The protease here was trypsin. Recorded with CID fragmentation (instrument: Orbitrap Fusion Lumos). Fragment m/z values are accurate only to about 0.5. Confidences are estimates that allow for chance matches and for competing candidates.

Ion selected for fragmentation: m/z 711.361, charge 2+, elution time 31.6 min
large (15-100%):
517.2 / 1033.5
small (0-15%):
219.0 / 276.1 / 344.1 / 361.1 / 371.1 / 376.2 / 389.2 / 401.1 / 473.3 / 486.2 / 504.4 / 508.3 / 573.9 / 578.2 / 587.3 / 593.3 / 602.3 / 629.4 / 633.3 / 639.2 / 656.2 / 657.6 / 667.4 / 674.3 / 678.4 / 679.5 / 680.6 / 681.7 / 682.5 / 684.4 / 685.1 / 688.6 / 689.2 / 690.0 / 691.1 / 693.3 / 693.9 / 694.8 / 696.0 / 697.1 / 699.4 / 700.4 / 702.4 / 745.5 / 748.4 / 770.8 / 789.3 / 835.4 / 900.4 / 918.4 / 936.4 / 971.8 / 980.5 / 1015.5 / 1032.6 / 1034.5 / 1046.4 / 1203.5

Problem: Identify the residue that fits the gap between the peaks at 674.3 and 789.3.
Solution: Observed difference: 115.0. Matching residue: aspartate (D). Residue mass: 115.0.

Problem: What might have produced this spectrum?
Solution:
- SMGLPTSDEQK[TMT6plex], 99%

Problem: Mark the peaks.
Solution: y7 = 1033.5, y7++ = 517.2, b3 = 276.1, y9++ = 602.3, b4 = 389.2, a4 = 361.1, p-H2O++ = 702.4, y5 = 835.4, y7-H2O++ = 508.3, y1 = 376.2, y4 = 748.4, y2 = 504.4, y8++ = 573.9, y7 isotope = 1034.5, y3 = 633.3, y6 = 936.4, b10 = 1046.4, b2 = 219.0, b7 = 674.3, b8 = 789.3, y7-H2O = 1015.5, b6 = 587.3

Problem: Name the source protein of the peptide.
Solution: Nuclear migration protein nudC (NUDC, Q9Y266), residues 298 to 308.

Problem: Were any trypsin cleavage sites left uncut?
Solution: None.

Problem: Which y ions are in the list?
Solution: y1, y2, y3, y4, y5, y6, y7, y8 and y9.